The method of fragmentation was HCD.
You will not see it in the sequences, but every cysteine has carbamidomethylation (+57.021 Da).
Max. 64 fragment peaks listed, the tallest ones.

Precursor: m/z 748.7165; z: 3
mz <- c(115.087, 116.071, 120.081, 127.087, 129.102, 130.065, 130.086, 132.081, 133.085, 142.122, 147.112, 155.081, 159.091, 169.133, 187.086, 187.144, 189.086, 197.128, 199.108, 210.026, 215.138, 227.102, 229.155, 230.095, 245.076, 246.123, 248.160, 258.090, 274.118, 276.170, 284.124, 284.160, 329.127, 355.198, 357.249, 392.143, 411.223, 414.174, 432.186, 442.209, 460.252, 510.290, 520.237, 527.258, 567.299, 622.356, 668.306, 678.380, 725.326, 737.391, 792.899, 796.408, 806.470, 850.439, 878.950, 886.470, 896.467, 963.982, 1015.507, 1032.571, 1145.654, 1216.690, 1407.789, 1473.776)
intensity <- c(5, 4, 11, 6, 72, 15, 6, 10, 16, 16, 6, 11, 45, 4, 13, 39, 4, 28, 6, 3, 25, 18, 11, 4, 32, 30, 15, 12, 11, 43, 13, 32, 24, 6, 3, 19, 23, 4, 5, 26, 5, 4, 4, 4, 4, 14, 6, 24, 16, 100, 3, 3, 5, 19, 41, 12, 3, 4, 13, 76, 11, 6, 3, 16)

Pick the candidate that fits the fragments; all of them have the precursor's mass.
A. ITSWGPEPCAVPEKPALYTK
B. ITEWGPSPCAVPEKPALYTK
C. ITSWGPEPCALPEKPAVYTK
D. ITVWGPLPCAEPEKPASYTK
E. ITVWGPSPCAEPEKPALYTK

The answer is C. b and y ions with a match: 11 for A, 9 for B, 15 for C, 5 for D and 5 for E.

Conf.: 99%
Identified fragments: 147.112 -> y1 | 248.160 -> y2 | 411.223 -> y3 | 510.290 -> y4 | 678.380 -> y6 | 806.470 -> y7 | 1032.571 -> y9 | 1145.654 -> y10 | 1216.690 -> y11 | 1473.776 -> y13 | 737.391 -> y13++ | 850.439 -> y15++ | 878.950 -> y16++ | 1015.507 -> y18++ | 215.138 -> b2 | 129.102 -> y1-H2O | 130.086 -> y1-NH3 | 116.071 -> y2-NH3++ | 792.899 -> y14-H2O++ | 197.128 -> b2-H2O | 284.160 -> b3-H2O | 527.258 -> b5-H2O | 187.144 -> a2 | 127.087 -> GP-CO internal | 155.081 -> GP internal | 189.086 -> TS internal | 199.108 -> PE-CO internal | 227.102 -> PE internal | 230.095 -> PC-CO internal | 246.123 -> SW-CO internal | 258.090 -> PC internal | 274.118 -> SW internal | 284.124 -> GPE internal | 329.127 -> PCA internal | 355.198 -> PEK internal | 432.186 -> TSWG internal | 442.209 -> PCAL internal | 622.356 -> PEKPAV internal | 668.306 -> PEPCAL internal | 159.091 -> Imm-W